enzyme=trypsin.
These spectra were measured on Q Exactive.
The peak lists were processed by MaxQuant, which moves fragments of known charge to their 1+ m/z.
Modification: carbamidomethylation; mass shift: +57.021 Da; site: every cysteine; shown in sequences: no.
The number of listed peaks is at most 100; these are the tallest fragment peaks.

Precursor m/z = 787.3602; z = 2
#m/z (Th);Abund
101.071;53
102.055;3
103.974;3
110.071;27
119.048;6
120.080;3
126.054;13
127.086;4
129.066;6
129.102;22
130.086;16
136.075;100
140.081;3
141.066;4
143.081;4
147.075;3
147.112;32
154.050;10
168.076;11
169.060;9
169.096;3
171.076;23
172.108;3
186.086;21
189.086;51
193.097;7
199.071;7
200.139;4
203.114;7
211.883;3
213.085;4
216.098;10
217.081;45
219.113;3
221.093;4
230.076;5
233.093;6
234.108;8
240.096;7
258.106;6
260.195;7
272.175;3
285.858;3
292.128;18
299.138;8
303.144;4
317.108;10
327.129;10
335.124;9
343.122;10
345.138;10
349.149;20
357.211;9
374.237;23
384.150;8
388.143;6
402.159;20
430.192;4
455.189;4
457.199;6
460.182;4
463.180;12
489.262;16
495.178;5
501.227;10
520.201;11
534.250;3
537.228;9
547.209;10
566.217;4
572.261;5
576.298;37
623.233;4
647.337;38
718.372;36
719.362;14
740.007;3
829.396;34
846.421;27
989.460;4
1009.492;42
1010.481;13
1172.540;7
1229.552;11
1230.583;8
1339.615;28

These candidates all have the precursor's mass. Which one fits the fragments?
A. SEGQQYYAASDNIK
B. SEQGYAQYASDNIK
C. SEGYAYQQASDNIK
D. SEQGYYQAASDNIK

D - SEQGYYQAASDNIK.

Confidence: high
Fragment annotation: imm Q 101.071, imm E 102.055, y1-H2O 129.102, y1-NH3 130.086, imm Y 136.075, internal AA 143.081, y1 147.112, internal QG 186.086, a2 189.086, internal GY-CO 193.097, b2-H2O 199.071, b2 217.081, internal GY 221.093, internal DN 230.076, internal EQ-H2O 240.096, internal EQ 258.106, y2 260.195, internal YQ 292.128, internal SDN 317.108, b3-H2O 327.129, b3 345.138, internal QGY 349.149, y3-NH3 357.211, y3 374.237, b4-H2O 384.150, internal ASDN 388.143, b4 402.159, internal SDNI 430.192, internal YYQ 455.189, y4 489.262, b5-H2O 547.209, y5 576.298, y6 647.337, y7 718.372, y8-NH3 829.396, y8 846.421, y9 1009.492, y10 1172.540, y11 1229.552, y12-H2O 1339.615